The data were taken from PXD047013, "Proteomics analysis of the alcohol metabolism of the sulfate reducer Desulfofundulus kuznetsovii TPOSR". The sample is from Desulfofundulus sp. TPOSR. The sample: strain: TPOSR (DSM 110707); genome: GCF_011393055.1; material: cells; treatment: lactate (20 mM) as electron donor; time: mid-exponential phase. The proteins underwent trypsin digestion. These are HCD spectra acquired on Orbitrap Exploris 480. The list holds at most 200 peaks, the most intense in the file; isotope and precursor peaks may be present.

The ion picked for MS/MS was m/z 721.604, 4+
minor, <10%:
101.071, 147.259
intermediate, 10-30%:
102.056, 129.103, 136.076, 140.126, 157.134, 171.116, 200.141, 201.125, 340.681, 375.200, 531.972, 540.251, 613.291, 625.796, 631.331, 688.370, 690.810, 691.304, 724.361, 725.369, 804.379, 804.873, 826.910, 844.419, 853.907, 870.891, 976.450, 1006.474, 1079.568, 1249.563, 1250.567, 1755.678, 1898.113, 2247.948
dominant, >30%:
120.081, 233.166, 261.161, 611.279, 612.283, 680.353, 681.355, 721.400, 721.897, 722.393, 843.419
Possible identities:
#1 FLAGEISPNTFVNIMDQYYPAHEAR (strong, 90%)
Mods: none
Molecular formula: C131H191N33O39S
Monoisotopic mass: 2882.3698 Da
Intensity explained: 52%
Protein match: Putative pyruvate formate lyase activating enzyme (SAMN02745219_02347, A0A1M6IJB3)
Protein positions: 242-266
Stretches of unproven order: F1-L2, A3-F11, N13-I14, D16-Q17, P20-H22, E23-R25
Peak labels:
| m/z | ion |
|---|---|
| 101.071 | Imm-Q |
| 102.056 | Imm-E |
| 120.081 | Imm-F |
| 136.076 | Imm-Y |
| 201.125 | internal IS |
| 233.166 | a2 |
| 261.161 | b2 |
| 340.681 | y6^2 |
| 375.200 | y3 |
| 680.353 | y6 |
| 681.355 | y6+i |
| 690.810 | y11^2 |
| 804.379 | y13^2 |
| 804.873 | y13^2+i |
| 843.419 | y7 |
| 844.419 | y7+i |
| 853.907 | y14^2 |
| 1006.474 | y8 |
| 1249.563 | y10 |
| 1250.567 | y10+i |